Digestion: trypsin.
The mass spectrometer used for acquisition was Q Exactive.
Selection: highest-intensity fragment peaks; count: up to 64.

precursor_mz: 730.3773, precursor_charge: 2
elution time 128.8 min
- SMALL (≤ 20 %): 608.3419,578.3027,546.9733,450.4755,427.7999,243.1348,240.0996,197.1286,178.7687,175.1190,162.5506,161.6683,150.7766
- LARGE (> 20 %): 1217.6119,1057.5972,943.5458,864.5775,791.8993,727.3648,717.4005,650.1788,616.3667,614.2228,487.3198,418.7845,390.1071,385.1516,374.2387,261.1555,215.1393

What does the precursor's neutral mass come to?
That works out to 1458.740 Da: (m/z − 1.00728) × 2.

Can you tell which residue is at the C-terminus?
K (lysine).

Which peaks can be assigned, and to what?
y2 = 261.1555 | y3 = 374.2387 | y4 = 487.3198 | y5 = 616.3667 | y8 = 943.5458 | y9 = 1057.5972 | y10 = 1217.6119 | b2 = 243.1348 | b3-H2O = 385.1516 | b5-H2O = 614.2228 | a2 = 215.1393 | internal C(cam)ND = 390.1071

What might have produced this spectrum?
#1 EIC(cam)NDVLELLNK 99%

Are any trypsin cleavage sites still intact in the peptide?
No missed cleavages.

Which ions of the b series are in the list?
b2.